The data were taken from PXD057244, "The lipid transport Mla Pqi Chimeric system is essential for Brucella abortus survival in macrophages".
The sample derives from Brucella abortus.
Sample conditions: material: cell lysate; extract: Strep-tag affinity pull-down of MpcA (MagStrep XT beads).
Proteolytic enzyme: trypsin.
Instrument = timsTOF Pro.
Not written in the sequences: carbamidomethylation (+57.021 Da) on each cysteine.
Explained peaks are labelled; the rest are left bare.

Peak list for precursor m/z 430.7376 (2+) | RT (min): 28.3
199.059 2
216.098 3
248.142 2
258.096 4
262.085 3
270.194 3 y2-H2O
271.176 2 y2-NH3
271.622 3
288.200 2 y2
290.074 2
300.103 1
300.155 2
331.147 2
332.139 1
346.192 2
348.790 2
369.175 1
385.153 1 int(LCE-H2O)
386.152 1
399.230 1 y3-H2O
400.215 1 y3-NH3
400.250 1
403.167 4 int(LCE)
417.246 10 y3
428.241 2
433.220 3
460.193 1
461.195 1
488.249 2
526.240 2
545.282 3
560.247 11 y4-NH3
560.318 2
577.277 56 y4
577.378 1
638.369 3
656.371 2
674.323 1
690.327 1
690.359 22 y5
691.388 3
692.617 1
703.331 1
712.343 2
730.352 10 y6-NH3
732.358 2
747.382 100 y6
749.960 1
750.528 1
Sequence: LGLCELR (confidence 99%)
Modified residues: only the fixed ones
Calculated mass: 859.4586 Da
Protein: HIT domain-containing protein (BruAb1_0035, Q57FX9)
Residues: 20-26
Observed mass: 859.461 Da
Residues the ladder does not order: L6-R7